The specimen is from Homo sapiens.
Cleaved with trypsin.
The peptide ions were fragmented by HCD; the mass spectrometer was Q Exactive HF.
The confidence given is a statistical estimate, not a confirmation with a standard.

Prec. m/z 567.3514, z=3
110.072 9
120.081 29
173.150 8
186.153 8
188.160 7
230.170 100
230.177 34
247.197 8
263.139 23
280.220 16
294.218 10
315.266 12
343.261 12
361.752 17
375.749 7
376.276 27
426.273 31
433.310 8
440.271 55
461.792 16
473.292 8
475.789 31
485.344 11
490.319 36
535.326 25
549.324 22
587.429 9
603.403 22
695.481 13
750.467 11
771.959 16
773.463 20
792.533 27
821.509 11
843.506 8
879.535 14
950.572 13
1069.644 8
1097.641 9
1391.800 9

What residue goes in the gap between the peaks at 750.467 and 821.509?
Here the gap is 71.042, a match for alanine (A) with its residue mass of 71.037.

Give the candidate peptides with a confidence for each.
{"[+229.1629]-K[+229.1629]YEAFLNK[+229.1629]": "99%"}

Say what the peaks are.
120.081,imm(F)
230.170,whole tag
294.218,b(1) 2+
375.749,b(2) 2+
376.276,y(1)
440.271,b(3) 2+
473.292,y(2)-NH3
475.789,b(4) 2+
490.319,y(2)
549.324,b(5) 2+
587.429,b(1)
603.403,y(3)
750.467,y(4)
821.509,y(5)
879.535,b(3)
950.572,b(4)
1069.644,a(5)
1097.641,b(5)

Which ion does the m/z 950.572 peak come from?
The peak at m/z 950.572 is assigned to b(4), which represents the first 4 residues (KYEA), charge 1+.

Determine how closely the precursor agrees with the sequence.
Referenced to the computed m/z of 567.3499, the error is +2.7 ppm.